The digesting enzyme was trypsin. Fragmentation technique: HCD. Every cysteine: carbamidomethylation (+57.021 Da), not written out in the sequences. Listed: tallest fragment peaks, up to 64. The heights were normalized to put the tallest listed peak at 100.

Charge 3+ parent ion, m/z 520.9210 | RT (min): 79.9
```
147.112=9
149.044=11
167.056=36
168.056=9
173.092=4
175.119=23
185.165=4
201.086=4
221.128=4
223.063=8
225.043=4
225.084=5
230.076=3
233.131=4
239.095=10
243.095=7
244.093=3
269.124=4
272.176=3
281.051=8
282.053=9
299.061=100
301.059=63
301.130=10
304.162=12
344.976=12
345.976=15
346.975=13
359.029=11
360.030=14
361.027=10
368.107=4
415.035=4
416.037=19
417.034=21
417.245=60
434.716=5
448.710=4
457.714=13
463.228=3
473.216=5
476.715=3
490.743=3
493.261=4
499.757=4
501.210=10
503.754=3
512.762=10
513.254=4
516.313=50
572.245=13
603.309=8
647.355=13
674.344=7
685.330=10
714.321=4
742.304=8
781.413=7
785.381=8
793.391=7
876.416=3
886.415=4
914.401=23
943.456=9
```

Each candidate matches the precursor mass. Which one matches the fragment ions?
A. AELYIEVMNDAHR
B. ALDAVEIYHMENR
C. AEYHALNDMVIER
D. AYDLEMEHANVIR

C
The counts of b and y ions that match are 2 for A, 1 for B, 11 for C and 2 for D.

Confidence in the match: 99%
Peak assignments:
417.245  y3+
516.313  y4+
914.401  b8+
175.119  y1+
647.355  y5+
572.245  b5+
304.162  y2+
501.210  b4+
685.330  b6+
473.216  a4+
173.092  a2+
201.086  b2+
876.416  y7+